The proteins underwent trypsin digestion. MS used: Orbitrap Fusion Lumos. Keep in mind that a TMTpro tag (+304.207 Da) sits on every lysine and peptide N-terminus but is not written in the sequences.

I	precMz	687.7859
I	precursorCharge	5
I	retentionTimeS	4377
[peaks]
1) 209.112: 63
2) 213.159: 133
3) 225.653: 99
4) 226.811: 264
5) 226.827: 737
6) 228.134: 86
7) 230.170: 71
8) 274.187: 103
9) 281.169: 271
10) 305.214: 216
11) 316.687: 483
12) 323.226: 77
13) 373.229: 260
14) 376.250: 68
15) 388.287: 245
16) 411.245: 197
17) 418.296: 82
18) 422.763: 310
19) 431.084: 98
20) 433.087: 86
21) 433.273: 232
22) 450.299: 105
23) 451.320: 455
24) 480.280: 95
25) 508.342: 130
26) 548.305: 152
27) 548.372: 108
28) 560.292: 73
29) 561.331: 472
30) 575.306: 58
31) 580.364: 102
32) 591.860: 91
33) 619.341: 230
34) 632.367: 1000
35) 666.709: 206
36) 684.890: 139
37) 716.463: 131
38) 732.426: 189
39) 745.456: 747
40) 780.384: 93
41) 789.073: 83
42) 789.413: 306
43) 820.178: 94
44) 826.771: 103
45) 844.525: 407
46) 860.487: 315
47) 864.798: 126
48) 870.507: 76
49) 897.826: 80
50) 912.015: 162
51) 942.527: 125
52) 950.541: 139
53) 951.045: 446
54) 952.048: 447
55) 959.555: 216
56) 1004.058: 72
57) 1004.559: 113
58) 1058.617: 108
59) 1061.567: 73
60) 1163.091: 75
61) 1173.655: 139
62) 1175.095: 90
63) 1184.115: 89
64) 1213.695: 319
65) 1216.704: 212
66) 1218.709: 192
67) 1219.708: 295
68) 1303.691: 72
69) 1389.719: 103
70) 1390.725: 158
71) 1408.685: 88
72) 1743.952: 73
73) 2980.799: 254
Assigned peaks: y2 (274.187), y3 (411.245), y4 (548.305), y5 (619.341), y6 (732.426), y7 (860.487), y8 (959.555), y8++ (480.280), y9 (1058.617), y10 (1173.655), y12 (1389.719), y15++ (1004.058), y16++ (1061.567), y18+++ (789.073), y19+++ (826.771), b1 (433.273), b2 (561.331), b3 (632.367), b4 (745.456), b5 (844.525), y8-NH3 (942.527), intact tag (305.214), y15++ isotope (1004.559), y12 isotope (1390.725)
Likeliest peptide: QQALVLINEDNAKSEDVVQLAHHVR
Conf.: 99%
Modifications: only the fixed ones; Molecular formula: C137[13C]14H250N40[15N]4O46; Theoretical neutral mass: 3433.8927 Da; Precursor neutral mass: 3433.893 Da; Order taken from the database: N8-E9, N11-K13, S14-E15, V24-R25